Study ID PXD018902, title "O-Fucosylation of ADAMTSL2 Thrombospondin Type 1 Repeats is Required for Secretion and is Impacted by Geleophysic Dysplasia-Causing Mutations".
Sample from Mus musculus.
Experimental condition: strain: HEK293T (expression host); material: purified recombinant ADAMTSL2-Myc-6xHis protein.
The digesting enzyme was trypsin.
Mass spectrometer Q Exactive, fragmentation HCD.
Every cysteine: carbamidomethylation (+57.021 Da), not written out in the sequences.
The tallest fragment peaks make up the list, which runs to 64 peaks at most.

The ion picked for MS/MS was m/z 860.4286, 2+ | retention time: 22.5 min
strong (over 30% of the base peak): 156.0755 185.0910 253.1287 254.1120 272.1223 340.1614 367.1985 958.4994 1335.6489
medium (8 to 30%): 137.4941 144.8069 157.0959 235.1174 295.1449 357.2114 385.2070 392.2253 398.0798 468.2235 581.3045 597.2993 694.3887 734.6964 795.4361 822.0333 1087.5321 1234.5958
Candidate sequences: {"SPSITFEYTLLQSPH": "firm, 99%"}
Modified residues: none
Elemental formula: C79H118N18O25
Precursor error: -5.2 ppm
Intensity explained: 89%
Bond coverage: 13 of 14
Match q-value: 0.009
Taxon: Mus musculus
Order not shown by the fragments: S1-P2
Explained peaks: 156.0755: y1, 157.0959: a2, 185.0910: b2, 235.1174: y2-H2O, 253.1287: y2, 254.1120: b3-H2O, 272.1223: b3, 340.1614: y3, 357.2114: a4, 367.1985: b4-H2O, 385.2070: b4, 468.2235: y4, 581.3045: y5, 694.3887: y6, 795.4361: y7, 958.4994: y8, 1087.5321: y9, 1234.5958: y10, 1335.6489: y11